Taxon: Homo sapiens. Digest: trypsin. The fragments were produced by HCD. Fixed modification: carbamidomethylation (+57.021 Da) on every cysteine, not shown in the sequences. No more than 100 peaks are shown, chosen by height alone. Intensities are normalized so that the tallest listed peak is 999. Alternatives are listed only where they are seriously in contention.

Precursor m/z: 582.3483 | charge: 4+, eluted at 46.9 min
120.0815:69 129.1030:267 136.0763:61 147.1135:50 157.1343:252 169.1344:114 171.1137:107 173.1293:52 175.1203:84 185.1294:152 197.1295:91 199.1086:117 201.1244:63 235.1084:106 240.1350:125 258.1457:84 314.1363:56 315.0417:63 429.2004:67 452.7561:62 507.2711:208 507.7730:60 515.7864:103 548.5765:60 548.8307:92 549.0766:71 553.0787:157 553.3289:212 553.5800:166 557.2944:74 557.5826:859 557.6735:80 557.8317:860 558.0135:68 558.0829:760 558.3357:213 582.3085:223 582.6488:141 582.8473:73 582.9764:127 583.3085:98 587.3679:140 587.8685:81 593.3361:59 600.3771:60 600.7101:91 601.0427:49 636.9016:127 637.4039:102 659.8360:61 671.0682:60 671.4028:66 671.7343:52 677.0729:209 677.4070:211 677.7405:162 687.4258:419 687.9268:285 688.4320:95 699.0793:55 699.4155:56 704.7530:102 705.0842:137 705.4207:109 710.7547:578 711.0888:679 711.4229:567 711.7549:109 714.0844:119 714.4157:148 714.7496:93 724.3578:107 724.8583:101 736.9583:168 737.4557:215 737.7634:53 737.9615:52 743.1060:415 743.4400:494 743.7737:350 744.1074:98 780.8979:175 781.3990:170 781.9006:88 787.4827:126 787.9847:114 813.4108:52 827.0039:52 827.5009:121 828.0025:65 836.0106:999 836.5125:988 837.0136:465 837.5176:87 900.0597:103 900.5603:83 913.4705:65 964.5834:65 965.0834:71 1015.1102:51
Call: VPTTEKPTVTVNFRKLLLNR
Chance of being right: 99%
Formula: C105H180N30O29
Calculated mass: 2325.3532 Da
Residues whose order the peaks leave open: N12-N19
Fragment annotation:
imm F: 120.0815
a2: 169.1344
y1: 175.1203
b2: 197.1295
internal PTTE: 429.2004
internal PTTEK: 557.2944
y19++++: 557.5826
y14+++: 557.6735
y19++++ isotope: 557.8317
y19++++ 2nd isotope: 558.0829
y19++++ 3rd isotope: 558.3357
y9++: 587.3679
y9++ isotope: 587.8685
y15+++: 600.3771
y15+++ isotope: 600.7101
y15+++ 2nd isotope: 601.0427
y10++: 636.9016
y10++ isotope: 637.4039
y17+++: 677.0729
y17+++ isotope: 677.4070
y17+++ 2nd isotope: 677.7405
y11++: 687.4258
y11++ isotope: 687.9268
y11++ 2nd isotope: 688.4320
y18+++: 710.7547
y18+++ isotope: 711.0888
y18+++ 2nd isotope: 711.4229
y18+++ 3rd isotope: 711.7549
y12++: 736.9583
y12++ isotope: 737.4557
y12++ 2nd isotope: 737.9615
y19+++: 743.1060
y19+++ isotope: 743.4400
y19+++ 2nd isotope: 743.7737
y19+++ 3rd isotope: 744.1074
y13++: 787.4827
y13++ isotope: 787.9847
y14-H2O++: 827.0039
y14-NH3++: 827.5009
y14-NH3++ isotope: 828.0025
y14++: 836.0106
y14++ isotope: 836.5125
y14++ 2nd isotope: 837.0136
y14++ 3rd isotope: 837.5176
y15++: 900.0597
y15++ isotope: 900.5603
y16++: 964.5834
y16++ isotope: 965.0834
y17++: 1015.1102